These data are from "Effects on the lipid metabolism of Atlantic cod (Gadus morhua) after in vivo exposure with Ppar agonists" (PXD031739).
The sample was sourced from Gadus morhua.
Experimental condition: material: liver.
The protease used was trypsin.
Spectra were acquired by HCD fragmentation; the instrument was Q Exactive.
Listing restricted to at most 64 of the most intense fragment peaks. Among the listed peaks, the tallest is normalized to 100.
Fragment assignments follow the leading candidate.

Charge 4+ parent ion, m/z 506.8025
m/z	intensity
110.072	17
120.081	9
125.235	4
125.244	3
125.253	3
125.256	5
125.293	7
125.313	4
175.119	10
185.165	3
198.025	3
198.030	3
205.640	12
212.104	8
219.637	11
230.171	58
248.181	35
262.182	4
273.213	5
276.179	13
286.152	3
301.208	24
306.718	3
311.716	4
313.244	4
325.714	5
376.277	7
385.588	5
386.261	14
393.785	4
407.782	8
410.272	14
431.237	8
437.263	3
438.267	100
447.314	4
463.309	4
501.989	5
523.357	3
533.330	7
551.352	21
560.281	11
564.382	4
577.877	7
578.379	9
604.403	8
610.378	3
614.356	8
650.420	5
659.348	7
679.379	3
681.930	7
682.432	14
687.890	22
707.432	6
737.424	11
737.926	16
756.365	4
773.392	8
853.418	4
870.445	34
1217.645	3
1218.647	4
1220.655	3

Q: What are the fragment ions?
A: y1 175.119, y3 431.237, y4 560.281, y5 659.348, y6 773.392, y7 870.445, y8^2+ 614.356, y9^2+ 687.890, y10^2+ 737.424, b1 301.208, b2 438.267, b2^2+ 219.637, b3 551.352, b3^2+ 276.179, b4 650.420, b4^2+ 325.714, b6^2+ 577.877, b6^3+ 385.588, y2-NH3 286.152, y6-NH3 756.365, y7-NH3 853.418, y9-NH3^2+ 679.379, a1 273.213, a2 410.272, a3 523.357, int(PN) 212.104, int(VFK(tmt)) 604.403, Imm-H 110.072, Imm-F 120.081, cleaved tag 230.171, b6^2+ M+1 578.379, y10^2+ M+1 737.926

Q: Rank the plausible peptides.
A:
1. (tmt)-AHIVFK(tmt)PNVEQQR: secure, 99%

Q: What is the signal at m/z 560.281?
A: m/z 560.281 = y4; the last 4 residues (EQQR), charge 1+.

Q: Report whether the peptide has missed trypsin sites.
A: Missed sites: 0.